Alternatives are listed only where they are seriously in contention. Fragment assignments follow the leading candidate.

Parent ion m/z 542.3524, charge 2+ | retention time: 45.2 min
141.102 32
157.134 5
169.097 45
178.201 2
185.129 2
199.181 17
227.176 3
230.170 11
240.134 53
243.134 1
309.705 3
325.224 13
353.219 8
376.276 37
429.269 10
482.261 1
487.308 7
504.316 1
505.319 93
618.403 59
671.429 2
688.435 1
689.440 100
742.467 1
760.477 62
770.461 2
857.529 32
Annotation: 376.276 is y1 +K[TMT6plex] | 505.319 is y2 +E | 618.403 is y3 +I | 689.440 is y4 +A | 760.477 is y5 +A | 857.529 is y6 +P | 429.269 is y6^2 | 227.176 is b2 +LI | 487.308 is y2-18 | 671.429 is y4-18 | 742.467 is y5-18 | 199.181 is a2 | 141.102 is internal PA-28 | 157.134 is internal AI-28 | 169.097 is internal PA | 185.129 is internal AI | 240.134 is internal PAA | 243.134 is internal IE | 353.219 is internal IPAA | 482.261 is internal PAAIE | 230.170 is intact tag
Rank 1: LIPAAIEK[TMT6plex] [99%]
Molecular formula: C48[13C]4H91N10[15N]O13
Matched intensity: 96%
Cleavages seen: 6 of 7
Protein: Liver carboxylesterase 1 (Ces1, Q8VCC2)
Protein positions: 393-400
Organism: Mus musculus
Measured neutral mass: 1082.690 Da
Residues the ladder does not order: none

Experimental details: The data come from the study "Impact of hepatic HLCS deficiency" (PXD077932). Sampled organism(s): Mus musculus. Sample details: run type: fraction series; material: liver; genotype: Hlcs floxed; time: 24 h fasted; tmt mix: eGFP-injected control and iCre-injected Hlcs liver knockout; fraction: 3. The peptides come from proteins digested with trypsin. Acquired on Orbitrap Fusion Lumos with HCD.